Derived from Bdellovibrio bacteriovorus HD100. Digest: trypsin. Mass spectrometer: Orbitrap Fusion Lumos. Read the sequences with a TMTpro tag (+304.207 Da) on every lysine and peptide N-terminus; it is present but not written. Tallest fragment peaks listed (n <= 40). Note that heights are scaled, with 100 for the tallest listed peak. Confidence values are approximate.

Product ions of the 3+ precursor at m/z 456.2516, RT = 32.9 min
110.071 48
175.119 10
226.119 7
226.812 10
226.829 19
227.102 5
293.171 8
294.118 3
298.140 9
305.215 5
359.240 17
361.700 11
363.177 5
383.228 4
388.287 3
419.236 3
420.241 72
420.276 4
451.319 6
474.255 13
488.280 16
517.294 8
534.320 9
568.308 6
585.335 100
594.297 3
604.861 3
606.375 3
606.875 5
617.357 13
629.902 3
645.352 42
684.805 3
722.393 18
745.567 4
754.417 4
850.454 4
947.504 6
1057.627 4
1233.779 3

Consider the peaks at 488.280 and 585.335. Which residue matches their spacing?
The interval measures 97.055 and matches proline (P), residue mass 97.053.

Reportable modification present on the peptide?
No modifications to list.

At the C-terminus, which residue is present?
The residue is arginine (R).

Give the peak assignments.
y1 = 175.119, y3 = 359.240, y4 = 488.280, y5 = 585.335, y5^2 = 293.171, y6 = 722.393, y6^2 = 361.700, y7 = 850.454, y8 = 947.504, y8^2 = 474.255, b1 = 420.241, b2 = 517.294, b3 = 645.352, y5-NH3 = 568.308, a3 = 617.357, int. PQ = 226.119, int. PE = 227.102, int. PEA = 298.140, int. PQH = 363.177, imm(H) = 110.071, tag ion = 305.215

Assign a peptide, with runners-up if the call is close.
DPQHPEALR
Est. probability: 99%

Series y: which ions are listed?
y1, y3, y4, y5, y6, y7 and y8.

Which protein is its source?
Putative TPR domain protein (Bd0123, Q6MRG2), residues 217 to 225.

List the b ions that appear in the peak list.
b1, b2 and b3.